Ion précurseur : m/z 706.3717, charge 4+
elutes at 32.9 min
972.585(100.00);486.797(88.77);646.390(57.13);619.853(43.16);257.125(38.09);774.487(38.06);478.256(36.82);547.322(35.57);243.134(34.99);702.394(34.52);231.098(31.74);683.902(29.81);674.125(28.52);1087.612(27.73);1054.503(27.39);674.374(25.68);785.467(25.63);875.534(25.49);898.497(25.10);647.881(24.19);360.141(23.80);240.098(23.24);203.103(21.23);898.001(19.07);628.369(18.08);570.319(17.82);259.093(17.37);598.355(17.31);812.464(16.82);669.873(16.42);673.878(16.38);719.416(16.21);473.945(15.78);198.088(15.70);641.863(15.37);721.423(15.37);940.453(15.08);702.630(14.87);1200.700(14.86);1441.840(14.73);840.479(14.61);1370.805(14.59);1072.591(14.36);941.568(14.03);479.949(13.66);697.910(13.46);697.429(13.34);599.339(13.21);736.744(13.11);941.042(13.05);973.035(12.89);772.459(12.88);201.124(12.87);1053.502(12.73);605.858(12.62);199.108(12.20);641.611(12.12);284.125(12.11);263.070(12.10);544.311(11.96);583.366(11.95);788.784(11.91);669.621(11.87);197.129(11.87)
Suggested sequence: NAATEEYVDM[+15.9949]IKAGIIDPTKVSRTAL - fairly confident
Modifications: oxidation on M10
Chemical formula: C122H204N32O42S
Mass error: +1.6 ppm
Bond coverage: 11 of 25
From protein: Chaperonin GroEL (groEL, A0A0K2G9S5)
Residues whose order the peaks leave open: N1-A3, T4-I11, G14-I15, S22-L26
Fragment ions: y5 (547.322), y6 (646.390), y7 (774.487), y8 (875.534), y9 (972.585), y9^2 (486.797), y10 (1087.612), y10^2 (544.311), y11 (1200.700), y13 (1370.805), y14 (1441.840), y14^2 (721.423), y15^2 (785.467), b3 (257.125), b3-NH3 (240.098), TEE internal (360.141)

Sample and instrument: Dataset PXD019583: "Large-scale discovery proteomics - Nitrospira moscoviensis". The sample derives from Nitrospira moscoviensis. Experimental condition: strain: M-1; genome: NZ_CP011801.1; material: cells; medium: NOB mineral salts medium with nitrite; setting: membrane bioreactor, steady state; extract: membrane protein fraction (DDM solubilised). Proteolysis was carried out with chymotrypsin. The mass spectrometer was Q Exactive.